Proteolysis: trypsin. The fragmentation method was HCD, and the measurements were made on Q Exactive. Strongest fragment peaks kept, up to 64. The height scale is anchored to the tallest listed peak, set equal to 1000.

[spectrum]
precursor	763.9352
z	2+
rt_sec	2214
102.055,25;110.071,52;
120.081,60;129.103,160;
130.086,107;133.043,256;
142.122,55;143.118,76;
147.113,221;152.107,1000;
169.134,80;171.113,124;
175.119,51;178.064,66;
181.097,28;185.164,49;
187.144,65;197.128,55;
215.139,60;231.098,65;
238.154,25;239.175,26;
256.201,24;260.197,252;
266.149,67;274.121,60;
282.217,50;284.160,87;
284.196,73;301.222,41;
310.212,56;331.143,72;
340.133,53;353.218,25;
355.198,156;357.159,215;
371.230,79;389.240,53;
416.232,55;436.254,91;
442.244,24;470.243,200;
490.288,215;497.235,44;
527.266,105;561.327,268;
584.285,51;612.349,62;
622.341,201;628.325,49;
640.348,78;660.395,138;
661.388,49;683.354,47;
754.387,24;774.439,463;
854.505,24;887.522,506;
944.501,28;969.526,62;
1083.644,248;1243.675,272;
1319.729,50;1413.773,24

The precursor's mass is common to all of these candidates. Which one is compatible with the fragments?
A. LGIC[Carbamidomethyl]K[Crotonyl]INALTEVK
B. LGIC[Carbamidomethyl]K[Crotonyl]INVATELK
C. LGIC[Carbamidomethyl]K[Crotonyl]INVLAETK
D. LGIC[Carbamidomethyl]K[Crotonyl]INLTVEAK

B. b and y ion matches: 11 for A, 15 for B, 12 for C and 11 for D.

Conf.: near certain, 99%
Fragment ions: y1 = 147.11; y2 = 260.20; y3 = 389.24; y4 = 490.29; y5 = 561.33; y6 = 660.40; y7 = 774.44; y8 = 887.52; y9 = 1083.64; y10 = 1243.68; y10++ = 622.34; y12 = 1413.77; b2 = 171.11; b3 = 284.20; b5 = 640.35; y1-H2O = 129.10; y1-NH3 = 130.09; y3-H2O = 371.23; a2 = 143.12; a3 = 256.20; TE internal = 231.10; IC[Carbamidomethyl] internal = 274.12; K[Crotonyl]I-CO internal = 282.22; K[Crotonyl]I internal = 310.21; GIC[Carbamidomethyl] internal = 331.14; C[Carbamidomethyl]K[Crotonyl] internal = 357.16; IC[Carbamidomethyl]K[Crotonyl] internal = 470.24; GIC[Carbamidomethyl]K[Crotonyl] internal = 527.27; C[Carbamidomethyl]K[Crotonyl]IN internal = 584.29; imm. E = 102.06; imm. C(cam) = 133.04